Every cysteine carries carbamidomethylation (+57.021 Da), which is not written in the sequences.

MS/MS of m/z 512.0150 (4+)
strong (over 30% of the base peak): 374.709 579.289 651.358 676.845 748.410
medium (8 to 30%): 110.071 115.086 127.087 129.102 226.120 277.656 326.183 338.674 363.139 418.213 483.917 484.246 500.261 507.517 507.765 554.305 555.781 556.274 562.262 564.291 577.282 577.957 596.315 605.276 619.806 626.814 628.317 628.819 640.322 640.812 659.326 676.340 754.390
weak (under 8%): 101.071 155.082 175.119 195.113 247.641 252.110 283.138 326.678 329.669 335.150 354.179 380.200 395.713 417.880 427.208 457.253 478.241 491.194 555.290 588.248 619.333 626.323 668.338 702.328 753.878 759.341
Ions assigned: y1 +R (175.119); y4 +PQG (457.253); y5 +P (554.305); y5²⁺ (277.656); y6 +P (651.358); y6²⁺ (326.183); y7 +P (748.410); y7²⁺ (374.709); y10²⁺ +GGH (500.261); y11²⁺ +Q (564.291); y12²⁺ +Q (628.317); y13²⁺ +P (676.845); y14³⁺ +P (483.917); y15²⁺ +G (753.878); y17³⁺ +PQ (577.957); b6 (596.315); b8²⁺ +PP (395.713); y11-NH3²⁺ (555.781); y12-NH3²⁺ (619.806); y13-NH3²⁺ (668.338); b6-NH3 (579.289); b7-NH3 (676.340); b7-NH3²⁺ (338.674); b13-H2O²⁺ (640.322); b13-NH3²⁺ (640.812); a1 (101.071); p-H2O⁴⁺ (507.517); p-NH3⁴⁺ (507.765); internal GP-CO (127.087); internal GP (155.082); internal PP (195.113); internal PQ (226.120); internal GGH (252.110); internal PQG (283.138); internal PQQ (354.179); internal PQQGGH (605.276); Imm-H (110.071); y12²⁺ 13C (628.819)
Peptide call: QGKPQGPPQQGGHPPPPQGR (99%)
Modified residues: none
Precursor mass error: -2.1 ppm
Explained intensity: 77%
Taxon: Homo sapiens
Residues whose order the peaks leave open: Q1-K3, P4-Q5, G11-H13, P17-G19

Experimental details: This sample is of Homo sapiens origin. Fragmentation type: HCD.